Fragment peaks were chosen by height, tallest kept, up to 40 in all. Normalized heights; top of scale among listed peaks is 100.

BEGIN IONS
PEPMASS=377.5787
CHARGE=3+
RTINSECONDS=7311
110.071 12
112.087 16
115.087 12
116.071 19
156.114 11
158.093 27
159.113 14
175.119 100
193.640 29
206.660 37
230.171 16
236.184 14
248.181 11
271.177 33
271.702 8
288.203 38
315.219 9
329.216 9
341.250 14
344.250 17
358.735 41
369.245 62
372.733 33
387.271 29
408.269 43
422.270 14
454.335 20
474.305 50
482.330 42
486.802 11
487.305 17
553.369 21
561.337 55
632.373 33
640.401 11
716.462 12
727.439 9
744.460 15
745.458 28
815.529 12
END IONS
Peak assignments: {"y1": 175.119, "y2": 288.203, "y3": 387.271, "y4": 474.305, "y5": 561.337, "y6": 632.373, "y7": 745.458, "b1++": 193.640, "b4++": 329.216, "b5": 744.460, "b5++": 372.733, "b6++": 422.270, "y1-NH3": 158.093, "y2-NH3": 271.177, "b2-NH3": 482.330, "b3-NH3": 553.369, "b4-NH3": 640.401, "b5-NH3": 727.439, "a5": 716.462, "imm. R-NH3": 112.087, "whole tag": 230.171}
Best hit: [+229.1629]-RLASSVLR
Certainty: firm
Mods: a TMT 6/10/11-plex tag on the N-terminus | Formula: C46[13C]4H92N15[15N]O13 | Theoretical neutral mass: 1129.7134 Da | Precursor mass error: +0.7 ppm | Intensity explained: 62% | Bond coverage: 7 of 7 | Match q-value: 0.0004 | Organism: Mus musculus | Neutral mass: 1129.714 Da | Order taken from the database: none

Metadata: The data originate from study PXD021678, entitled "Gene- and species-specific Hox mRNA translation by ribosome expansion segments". This one is from Mus musculus. 4xS1m aptamer RNA affinity pulldown from cryomilled lysates, RNase A elution, reduction/alkylation, trypsin digestion, C18 desalting, TMT 6plex labelling; nano-UPLC C18 180 min gradient, Orbitrap Elite data-dependent top-15 HCD. The sample: strain: C3H/10T1/2; material: cell lysate; extract: 4xS1m aptamer RNA pulldown, RNase A eluate. Peptides were produced with trypsin as the protease. Spectra were recorded on LTQ Orbitrap Elite using HCD fragmentation.